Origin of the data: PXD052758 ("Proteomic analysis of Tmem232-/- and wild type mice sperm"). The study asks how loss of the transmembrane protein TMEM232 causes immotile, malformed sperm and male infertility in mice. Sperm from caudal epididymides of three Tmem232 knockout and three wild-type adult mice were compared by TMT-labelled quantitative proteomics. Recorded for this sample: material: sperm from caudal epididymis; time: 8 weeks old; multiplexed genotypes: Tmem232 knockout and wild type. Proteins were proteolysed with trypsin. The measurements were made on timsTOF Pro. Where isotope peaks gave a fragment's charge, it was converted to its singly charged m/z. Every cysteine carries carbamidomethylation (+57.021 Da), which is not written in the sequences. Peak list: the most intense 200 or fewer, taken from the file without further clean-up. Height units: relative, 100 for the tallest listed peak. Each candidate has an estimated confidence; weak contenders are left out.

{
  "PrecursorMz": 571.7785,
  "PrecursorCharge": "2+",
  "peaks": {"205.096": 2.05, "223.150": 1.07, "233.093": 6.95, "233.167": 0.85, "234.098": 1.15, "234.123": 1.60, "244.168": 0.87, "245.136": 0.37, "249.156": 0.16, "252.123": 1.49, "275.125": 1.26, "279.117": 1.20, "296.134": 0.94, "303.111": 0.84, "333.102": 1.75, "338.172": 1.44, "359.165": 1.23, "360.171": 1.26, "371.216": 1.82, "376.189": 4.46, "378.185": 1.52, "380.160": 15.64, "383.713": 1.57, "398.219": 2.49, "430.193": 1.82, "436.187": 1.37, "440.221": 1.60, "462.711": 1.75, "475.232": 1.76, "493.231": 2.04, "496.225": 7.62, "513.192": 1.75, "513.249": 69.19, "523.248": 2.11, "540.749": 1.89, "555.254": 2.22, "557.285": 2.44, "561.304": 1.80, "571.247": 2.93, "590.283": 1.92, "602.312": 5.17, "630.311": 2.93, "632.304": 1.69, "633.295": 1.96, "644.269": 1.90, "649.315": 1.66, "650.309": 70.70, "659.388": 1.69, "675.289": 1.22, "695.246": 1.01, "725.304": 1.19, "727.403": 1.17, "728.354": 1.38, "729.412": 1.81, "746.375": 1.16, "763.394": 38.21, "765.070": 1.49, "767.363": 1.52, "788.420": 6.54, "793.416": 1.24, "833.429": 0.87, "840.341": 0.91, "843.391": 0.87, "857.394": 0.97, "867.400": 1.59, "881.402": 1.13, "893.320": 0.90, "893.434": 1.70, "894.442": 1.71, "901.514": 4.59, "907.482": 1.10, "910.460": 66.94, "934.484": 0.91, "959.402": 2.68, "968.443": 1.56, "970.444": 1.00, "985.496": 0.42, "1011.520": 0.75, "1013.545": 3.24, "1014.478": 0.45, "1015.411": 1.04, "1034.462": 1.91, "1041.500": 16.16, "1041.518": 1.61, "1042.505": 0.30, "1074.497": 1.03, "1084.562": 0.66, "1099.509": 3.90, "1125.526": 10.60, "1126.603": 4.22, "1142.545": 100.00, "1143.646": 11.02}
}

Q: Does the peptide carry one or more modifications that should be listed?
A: Nope.

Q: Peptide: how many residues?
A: Residues: 9.

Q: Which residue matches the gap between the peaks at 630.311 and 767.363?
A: The residue matching the gap of 137.052 is histidine (H), residue mass 137.059.

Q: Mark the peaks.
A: 205.096 a2, 233.093 b2, 234.098 b2 13C, 275.125 int. HH, 279.117 int. MF, 359.165 y3-NH3, 376.189 y3, 380.160 b3, 398.219 int. FLH, 475.232 b4-H2O, 496.225 y4-NH3, 513.249 y4, 602.312 a5, 630.311 b5, 632.304 y5-H2O, 650.309 y5, 746.375 y6-NH3, 763.394 y6, 767.363 b6, 881.402 b7, 893.434 y7-NH3, 894.442 y7-NH3 13C, 910.460 y7, 968.443 b8, 1041.500 y8, 1042.505 y8 13C, 1142.545 precursor

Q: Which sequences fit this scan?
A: TMFLHHNSR
Estimated confidence: 0.99
Runners-up: none

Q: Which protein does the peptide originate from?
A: Disintegrin and metalloproteinase domain-containing protein 7 (Adam7, O35227), residues 590 to 598.

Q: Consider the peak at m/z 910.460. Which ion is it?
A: The peak at m/z 910.460 belongs to y7, i.e. the last 7 residues (FLHHNSR), charge 1+.